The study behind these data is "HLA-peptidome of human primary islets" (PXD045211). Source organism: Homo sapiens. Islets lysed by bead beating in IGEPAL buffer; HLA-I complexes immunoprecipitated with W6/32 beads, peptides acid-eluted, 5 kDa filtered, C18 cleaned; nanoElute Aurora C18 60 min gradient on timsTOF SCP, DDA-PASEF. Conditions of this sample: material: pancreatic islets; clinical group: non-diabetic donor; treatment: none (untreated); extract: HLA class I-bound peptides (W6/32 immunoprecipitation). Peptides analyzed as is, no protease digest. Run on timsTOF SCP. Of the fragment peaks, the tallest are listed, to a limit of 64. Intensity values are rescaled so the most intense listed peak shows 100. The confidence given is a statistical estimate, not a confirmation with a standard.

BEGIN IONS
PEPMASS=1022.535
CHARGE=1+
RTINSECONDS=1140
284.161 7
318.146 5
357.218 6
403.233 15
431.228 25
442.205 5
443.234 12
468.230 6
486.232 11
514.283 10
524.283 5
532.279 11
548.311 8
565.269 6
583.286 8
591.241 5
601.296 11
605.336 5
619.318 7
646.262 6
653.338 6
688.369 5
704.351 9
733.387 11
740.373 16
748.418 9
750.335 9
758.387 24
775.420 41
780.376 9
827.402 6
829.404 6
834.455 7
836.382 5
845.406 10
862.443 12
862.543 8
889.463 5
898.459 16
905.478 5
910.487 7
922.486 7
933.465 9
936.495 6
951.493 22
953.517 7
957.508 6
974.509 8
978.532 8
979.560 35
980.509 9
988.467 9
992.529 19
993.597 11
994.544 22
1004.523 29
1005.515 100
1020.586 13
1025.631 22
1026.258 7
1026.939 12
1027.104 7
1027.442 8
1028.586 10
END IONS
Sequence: SPVFTSRSAA, 99%
Bond coverage: 7 of 9
From protein: Keratin, type II cytoskeletal 7 (KRT7, P08729)
Position in protein: 7-16
Taxon: Homo sapiens
Order not fixed by the main ion series: S1-V3
What each peak is: b3+ (284.16) | a4+ (403.23) | b4+ (431.23) | b5+ (532.28) | b6-H2O+ (601.30) | b6+ (619.32) | PVFTSR internal (688.37) | b7-NH3+ (758.39) | b7+ (775.42) | a8+ (834.46) | b8-NH3+ (845.41) | b8+ (862.44) | a9+ (905.48) | b9+ (933.47) | parent-H2O+ (1004.52) | parent-NH3+ (1005.52)